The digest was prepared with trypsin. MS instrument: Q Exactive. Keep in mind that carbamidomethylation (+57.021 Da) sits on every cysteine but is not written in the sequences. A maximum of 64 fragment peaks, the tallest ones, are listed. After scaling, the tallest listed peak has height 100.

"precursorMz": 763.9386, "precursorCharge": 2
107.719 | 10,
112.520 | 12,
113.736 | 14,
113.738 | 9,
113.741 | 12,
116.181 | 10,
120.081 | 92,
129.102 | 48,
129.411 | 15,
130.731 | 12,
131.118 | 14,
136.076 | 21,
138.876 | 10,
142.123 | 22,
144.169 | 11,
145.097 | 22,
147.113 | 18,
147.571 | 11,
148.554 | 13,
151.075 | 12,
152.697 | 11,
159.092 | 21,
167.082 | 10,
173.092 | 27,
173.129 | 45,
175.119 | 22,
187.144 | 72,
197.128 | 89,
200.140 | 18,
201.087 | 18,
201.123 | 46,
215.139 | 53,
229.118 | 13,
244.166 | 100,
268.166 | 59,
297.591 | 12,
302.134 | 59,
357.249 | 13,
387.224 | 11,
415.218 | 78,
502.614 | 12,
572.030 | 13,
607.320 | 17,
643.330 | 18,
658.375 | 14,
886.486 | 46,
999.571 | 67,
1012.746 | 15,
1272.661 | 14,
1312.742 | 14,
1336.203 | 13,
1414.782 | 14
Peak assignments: 129.10 (y1-H2O); 145.10 (TA-CO internal); 147.11 (y1); 173.09 (TA internal); 187.14 (a2); 197.13 (b2-H2O); 201.09 (AE internal); 201.12 (LD-CO internal); 215.14 (b2); 229.12 (LD internal); 244.17 (y2); 268.17 (b3-H2O); 302.13 (TAE internal); 357.25 (y3); 387.22 (a4); 415.22 (b4); 658.38 (y6); 886.49 (y8); 999.57 (y9); 1312.74 (y12)
Possible sequences:
  ITAEILDIVSN(deam)LPK, 0.95
PTMs: deamidation on N11 | Molecular formula: C69H119N15O23 | Theoretical neutral mass: 1525.8603 Da | Intensity explained: 61% | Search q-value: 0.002 | Precursor neutral mass: 1525.863 Da